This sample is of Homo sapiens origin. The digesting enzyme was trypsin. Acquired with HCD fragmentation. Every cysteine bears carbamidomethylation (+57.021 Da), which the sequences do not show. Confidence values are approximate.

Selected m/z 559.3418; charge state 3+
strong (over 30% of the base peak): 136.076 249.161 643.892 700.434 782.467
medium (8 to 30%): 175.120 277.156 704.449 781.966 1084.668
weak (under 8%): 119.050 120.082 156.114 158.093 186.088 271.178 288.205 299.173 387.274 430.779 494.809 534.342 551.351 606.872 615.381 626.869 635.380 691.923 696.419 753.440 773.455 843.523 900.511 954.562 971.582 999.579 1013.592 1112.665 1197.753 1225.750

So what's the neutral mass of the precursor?
1675.004 Da = 3 × (m/z − 1.00728).

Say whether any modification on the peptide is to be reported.
None to report.

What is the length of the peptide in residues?
14 amino acid residues.

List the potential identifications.
IYLGQLQRGLFVIR
Reliability: secure

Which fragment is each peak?
175.12 [y(1)], 288.21 [y(2)], 387.27 [y(3)], 534.34 [y(4)], 704.45 [y(6)], 430.78 [y(7)++], 494.81 [y(8)++], 551.35 [y(9)++], 615.38 [y(10)++], 643.89 [y(11)++], 700.43 [y(12)++], 781.97 [y(13)++], 277.16 [b(2)], 158.09 [y(1)-NH3], 271.18 [y(2)-NH3], 843.52 [y(7)-NH3], 971.58 [y(8)-NH3], 1084.67 [y(9)-NH3], 606.87 [y(10)-NH3++], 635.38 [y(11)-NH3++], 691.92 [y(12)-NH3++], 773.46 [y(13)-NH3++], 954.56 [b(8)-H2O], 249.16 [a(2)], 186.09 [int(GQ)], 299.17 [int(LGQ)], 120.08 [immonium F], 136.08 [immonium Y], 782.47 [y(13)++ isotope]